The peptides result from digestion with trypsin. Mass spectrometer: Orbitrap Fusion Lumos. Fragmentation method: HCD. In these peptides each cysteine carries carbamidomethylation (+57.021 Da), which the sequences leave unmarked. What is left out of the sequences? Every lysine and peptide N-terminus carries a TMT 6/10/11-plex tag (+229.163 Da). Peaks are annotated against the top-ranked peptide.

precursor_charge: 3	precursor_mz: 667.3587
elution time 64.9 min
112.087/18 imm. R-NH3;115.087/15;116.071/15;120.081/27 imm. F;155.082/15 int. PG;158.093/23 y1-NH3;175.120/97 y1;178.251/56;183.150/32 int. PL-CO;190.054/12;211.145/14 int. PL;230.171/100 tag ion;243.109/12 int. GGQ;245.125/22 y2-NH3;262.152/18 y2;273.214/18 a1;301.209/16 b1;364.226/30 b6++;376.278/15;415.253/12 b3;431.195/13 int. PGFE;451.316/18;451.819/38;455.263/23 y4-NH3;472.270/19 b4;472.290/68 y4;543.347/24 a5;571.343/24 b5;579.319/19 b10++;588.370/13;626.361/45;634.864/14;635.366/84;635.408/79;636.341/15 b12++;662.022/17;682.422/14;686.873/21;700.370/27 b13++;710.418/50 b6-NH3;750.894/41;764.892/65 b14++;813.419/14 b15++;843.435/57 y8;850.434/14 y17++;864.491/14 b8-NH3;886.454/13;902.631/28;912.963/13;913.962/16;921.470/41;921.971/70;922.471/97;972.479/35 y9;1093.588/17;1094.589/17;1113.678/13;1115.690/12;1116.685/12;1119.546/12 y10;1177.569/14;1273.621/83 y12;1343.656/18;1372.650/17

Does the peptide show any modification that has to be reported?
Yes. The peptide carries the following: deamidation on Q14.

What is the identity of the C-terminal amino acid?
R (arginine).

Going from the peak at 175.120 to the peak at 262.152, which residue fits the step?
That is a gap of 87.032, so it matches serine (S) (residue mass 87.032).

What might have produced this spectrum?
AGGGVRPGFEGGQQ[Deamidated]PLSR
P(correct): 0.90
Also possible: AGGGVRPGFEGGQ[Deamidated]QPLSR 0.05
Localization is not certain.